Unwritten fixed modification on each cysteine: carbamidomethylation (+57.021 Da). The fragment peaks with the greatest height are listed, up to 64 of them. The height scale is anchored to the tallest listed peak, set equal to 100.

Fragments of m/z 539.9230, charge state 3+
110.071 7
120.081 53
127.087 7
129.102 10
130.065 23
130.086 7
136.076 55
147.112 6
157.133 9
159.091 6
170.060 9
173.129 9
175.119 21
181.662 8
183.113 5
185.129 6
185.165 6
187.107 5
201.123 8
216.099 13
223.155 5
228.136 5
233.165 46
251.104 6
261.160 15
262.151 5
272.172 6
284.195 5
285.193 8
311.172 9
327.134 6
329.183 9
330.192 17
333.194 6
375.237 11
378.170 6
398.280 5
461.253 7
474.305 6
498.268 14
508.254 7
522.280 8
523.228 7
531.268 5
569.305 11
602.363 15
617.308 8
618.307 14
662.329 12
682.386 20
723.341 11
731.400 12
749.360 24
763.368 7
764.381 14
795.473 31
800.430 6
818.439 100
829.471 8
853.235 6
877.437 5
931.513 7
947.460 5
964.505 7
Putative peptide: ISQVDYYSSNAGWK - high
Modifications: none | Error: +0.1 ppm | Taxon: Mycobacterium tuberculosis | Order taken from the database: I1-S2, V4-Y7, S9-N10, A11-G12
Explained peaks:
y1-H2O 129.102
y1-NH3 130.086
imm(Y) 136.076
y1 147.112
imm(W) 159.091
a2 173.129
b2-H2O 183.113
b2 201.123
b3-H2O 311.172
b3 329.183
y2 333.194
y4 461.253
y6 662.329
y7 749.360
Probably mixed in: FLSEQVLSR (2+), giving y1 175.119, b2 261.160, y2 262.151, y3 375.237, y4 474.305, y5 602.363, y7 818.439

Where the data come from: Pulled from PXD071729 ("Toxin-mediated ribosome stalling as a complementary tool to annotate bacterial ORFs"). Source organism: Mycobacterium tuberculosis H37Rv. The protein sample was treated with trypsin for digestion. Measurements were performed with Orbitrap Eclipse as the instrument.